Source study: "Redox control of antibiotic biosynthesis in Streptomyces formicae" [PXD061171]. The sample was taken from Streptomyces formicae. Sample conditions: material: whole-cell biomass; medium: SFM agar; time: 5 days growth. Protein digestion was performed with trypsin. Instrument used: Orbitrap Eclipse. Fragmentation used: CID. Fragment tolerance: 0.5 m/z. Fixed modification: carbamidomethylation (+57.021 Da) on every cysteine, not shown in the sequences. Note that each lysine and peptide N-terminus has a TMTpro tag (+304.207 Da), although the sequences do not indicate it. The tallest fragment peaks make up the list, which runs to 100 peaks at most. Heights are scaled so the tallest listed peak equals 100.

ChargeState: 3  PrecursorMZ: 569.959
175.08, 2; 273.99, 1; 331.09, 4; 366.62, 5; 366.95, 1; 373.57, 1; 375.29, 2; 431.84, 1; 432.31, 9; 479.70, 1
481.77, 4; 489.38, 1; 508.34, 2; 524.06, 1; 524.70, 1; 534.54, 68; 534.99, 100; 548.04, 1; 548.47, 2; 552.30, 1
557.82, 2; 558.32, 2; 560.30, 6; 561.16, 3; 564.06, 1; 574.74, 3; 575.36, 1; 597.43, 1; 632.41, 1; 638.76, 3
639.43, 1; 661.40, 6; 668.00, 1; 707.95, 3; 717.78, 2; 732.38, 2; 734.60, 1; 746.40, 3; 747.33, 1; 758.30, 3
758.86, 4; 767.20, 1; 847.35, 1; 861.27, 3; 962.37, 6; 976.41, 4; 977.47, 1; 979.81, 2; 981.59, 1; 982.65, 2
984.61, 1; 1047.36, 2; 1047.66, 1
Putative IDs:
  DQLADDWQGTVR: 90%
Modifications: only the fixed ones
Elemental formula: C67[13C]7H115N19[15N]2O25
Theoretical neutral mass: 1706.8549 Da
Explained intensity: 19%
Bonds covered: 6 of 11
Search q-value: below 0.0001
Source protein: Xylose isomerase domain protein TIM barrel (KY5_0819, A0A291Q2X0)
Position in protein: 14-25
Measured neutral mass: 1706.855 Da
Order not shown by the fragments: D1-L3, G9-R12
Peak assignments: y4+ at 432.31, b6++ at 481.77, y5+ at 560.30, b7++ at 574.74, b8++ at 638.76, b3+ at 661.40, y6+ at 746.40, y6+ isotope at 747.33, b11-H2O++ at 758.30, y7+ at 861.27, b6+ at 962.37, y8+ at 976.41, y8+ isotope at 977.47, y9+ at 1047.36